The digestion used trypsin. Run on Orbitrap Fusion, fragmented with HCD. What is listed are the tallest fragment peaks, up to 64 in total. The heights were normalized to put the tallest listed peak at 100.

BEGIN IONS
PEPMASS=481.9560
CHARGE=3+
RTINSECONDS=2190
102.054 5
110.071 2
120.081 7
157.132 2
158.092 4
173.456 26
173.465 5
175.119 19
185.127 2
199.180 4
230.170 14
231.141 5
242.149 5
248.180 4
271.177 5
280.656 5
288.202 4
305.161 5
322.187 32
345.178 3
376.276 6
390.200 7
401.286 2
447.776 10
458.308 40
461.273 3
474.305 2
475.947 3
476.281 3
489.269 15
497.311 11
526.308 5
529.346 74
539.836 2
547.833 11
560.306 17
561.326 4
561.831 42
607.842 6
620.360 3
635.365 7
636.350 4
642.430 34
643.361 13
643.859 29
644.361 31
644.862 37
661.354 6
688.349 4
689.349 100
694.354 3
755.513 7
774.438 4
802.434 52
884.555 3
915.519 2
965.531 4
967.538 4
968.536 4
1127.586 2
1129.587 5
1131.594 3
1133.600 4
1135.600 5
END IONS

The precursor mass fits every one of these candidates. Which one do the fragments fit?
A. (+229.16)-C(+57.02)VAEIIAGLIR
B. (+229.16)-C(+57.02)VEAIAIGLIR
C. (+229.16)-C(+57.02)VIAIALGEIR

A ((+229.16)-C(+57.02)VAEIIAGLIR).

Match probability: 99%
Marked peaks: [(102.05, "immonium E"), (157.13, "int. IA-CO"), (158.09, "y1-NH3+"), (175.12, "y1+"), (185.13, "int. IA"), (230.17, "tag ion"), (242.15, "int. IAG"), (271.18, "y2-NH3+"), (288.20, "y2+"), (390.20, "b1+"), (401.29, "y3+"), (458.31, "y4+"), (461.27, "a2+"), (476.28, "prec-NH3+++"), (489.27, "b2+"), (529.35, "y5+"), (560.31, "b3+"), (642.43, "y6+"), (661.35, "a4+"), (689.35, "b4+"), (755.51, "y7+"), (774.44, "a5+"), (802.43, "b5+"), (884.56, "y8+"), (915.52, "b6+"), (968.54, "b7-H2O+")]